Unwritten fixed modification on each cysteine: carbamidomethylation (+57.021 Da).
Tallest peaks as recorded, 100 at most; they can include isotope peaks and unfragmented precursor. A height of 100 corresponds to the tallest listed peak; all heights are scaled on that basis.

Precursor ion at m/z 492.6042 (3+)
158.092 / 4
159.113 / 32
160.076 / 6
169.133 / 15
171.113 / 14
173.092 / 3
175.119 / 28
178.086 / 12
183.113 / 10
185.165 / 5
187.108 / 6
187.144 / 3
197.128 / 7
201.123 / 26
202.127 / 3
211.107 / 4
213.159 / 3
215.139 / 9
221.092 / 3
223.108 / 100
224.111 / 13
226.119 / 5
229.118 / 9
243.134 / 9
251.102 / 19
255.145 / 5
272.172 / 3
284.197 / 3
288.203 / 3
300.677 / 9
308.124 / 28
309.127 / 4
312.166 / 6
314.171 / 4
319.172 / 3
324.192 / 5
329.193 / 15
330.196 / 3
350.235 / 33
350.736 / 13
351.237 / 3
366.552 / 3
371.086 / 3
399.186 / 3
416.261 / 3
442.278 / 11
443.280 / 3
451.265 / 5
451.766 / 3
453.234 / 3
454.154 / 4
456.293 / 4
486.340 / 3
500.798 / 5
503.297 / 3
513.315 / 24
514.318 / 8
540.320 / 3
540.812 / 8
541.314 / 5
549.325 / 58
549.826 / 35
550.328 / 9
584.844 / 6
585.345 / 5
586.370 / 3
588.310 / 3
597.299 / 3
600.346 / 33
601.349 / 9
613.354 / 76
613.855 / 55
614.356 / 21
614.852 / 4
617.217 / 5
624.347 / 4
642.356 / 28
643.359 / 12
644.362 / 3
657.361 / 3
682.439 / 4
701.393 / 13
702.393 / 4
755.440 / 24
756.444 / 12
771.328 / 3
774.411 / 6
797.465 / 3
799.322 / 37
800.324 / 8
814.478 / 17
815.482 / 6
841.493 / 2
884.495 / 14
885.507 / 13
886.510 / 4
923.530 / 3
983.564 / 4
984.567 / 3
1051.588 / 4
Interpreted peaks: 175.12 -> y1, 288.20 -> y2, 486.34 -> y4, 350.24 -> y6++, 451.27 -> y8++, 500.80 -> y9++, 549.33 -> y10++, 584.84 -> y11++, 613.35 -> y12++, 251.10 -> b2, 308.12 -> b3, 158.09 -> y1-NH3, 682.44 -> y6-NH3, 797.47 -> y7-NH3, 884.50 -> y8-NH3, 983.56 -> y9-NH3, 540.32 -> y10-H2O++, 540.81 -> y10-NH3++, 223.11 -> a2, 159.11 -> internal VS-CO, 169.13 -> internal PV-CO, 185.17 -> internal VL-CO, 187.11 -> internal VS, 197.13 -> internal PV, 213.16 -> internal VL, 221.09 -> internal YG, 226.12 -> internal GAP, 399.19 -> internal PVSD, 224.11 -> a2 13C, 309.13 -> b3 13C, 350.74 -> y6++ 13C, 351.24 -> y6++ 13C2, 451.77 -> y8++ 13C, 541.31 -> y10-NH3++ 13C, 549.83 -> y10++ 13C, 550.33 -> y10++ 13C2, 585.35 -> y11++ 13C, 613.86 -> y12++ 13C, 614.36 -> y12++ 13C2, 614.85 -> y12++ 13C3, 984.57 -> y9-NH3 13C
Likeliest peptide: SYGAPVSDGRVVLR (prob. 0.99)
Modifications: none | Formula: C64H106N20O20 | Monoisotopic mass: 1474.7892 Da | Precursor mass error: +1.0 ppm | Intensity explained: 57% | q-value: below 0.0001
Apparently also in the isolation window: VALTPQSLR, charge 2, m/z 492.80; its peaks: 171.11 -> b2, 284.20 -> b3, 503.30 -> y4, 600.35 -> y5, 701.39 -> y6, 814.48 -> y7

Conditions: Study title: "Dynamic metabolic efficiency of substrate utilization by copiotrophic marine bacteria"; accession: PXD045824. Species in the dataset: Alteromonas macleodii and Ruegeria pomeroyi DSS-3. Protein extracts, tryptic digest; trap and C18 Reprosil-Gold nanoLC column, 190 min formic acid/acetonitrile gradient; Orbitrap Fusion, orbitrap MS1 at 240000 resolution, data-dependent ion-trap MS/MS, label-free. Sample conditions: strain: DSS-3; material: cells; medium: glucose + acetate. The peptides result from digestion with trypsin. Which instrument? Orbitrap Fusion.